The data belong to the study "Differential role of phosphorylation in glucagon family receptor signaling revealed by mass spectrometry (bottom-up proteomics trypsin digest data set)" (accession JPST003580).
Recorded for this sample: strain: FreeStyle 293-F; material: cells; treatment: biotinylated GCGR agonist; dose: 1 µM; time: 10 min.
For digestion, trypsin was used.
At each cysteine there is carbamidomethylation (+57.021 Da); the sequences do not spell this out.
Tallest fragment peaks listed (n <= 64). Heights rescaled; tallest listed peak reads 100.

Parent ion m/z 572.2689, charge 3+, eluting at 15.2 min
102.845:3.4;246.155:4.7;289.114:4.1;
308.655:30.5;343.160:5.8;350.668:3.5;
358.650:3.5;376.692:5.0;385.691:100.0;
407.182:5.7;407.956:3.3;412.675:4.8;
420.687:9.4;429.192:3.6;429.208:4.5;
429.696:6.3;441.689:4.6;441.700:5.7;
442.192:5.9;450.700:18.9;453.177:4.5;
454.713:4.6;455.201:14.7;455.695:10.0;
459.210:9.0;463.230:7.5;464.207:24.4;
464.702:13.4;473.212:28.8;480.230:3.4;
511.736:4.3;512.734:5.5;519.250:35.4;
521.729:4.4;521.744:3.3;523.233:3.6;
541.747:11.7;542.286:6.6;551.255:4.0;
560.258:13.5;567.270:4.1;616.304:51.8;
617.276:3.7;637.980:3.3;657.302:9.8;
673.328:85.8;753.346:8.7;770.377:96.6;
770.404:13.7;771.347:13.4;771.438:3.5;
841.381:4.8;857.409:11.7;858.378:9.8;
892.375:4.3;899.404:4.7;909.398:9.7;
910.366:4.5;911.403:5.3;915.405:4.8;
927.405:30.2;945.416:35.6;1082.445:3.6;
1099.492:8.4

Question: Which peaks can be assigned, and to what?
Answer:
246.155  y2
289.114  internal-NSS
308.655  y6^2
343.160  internal-LDN
376.692  y8-H2O^2
385.691  y8^2
420.687  b8-H2O^2
429.192  b4
429.208  y9^2
429.696  b8^2
442.192  internal-PGSEA
464.207  b9-H2O^2
464.702  b9-NH3^2
473.212  b9^2
512.734  b10-H2O^2
519.250  y5
521.744  b10^2
542.286  b5
616.304  y6
657.302  b6
673.328  y7
753.346  b7-H2O
770.377  y8
771.347  b7
857.409  y9
858.378  b8
927.405  b9-H2O
945.416  b9
1082.445  b11-NH3
1099.492  b11

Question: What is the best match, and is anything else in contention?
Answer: GPHHLDNSSPGPGSEAR (near certain)

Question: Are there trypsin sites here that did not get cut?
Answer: None.

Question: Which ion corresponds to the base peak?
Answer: The peak at m/z 385.691 is assigned to y8^2, which represents the last 8 residues (PGPGSEAR), charge 2+.

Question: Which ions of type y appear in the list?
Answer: y2, y5, y6, y7, y8 and y9.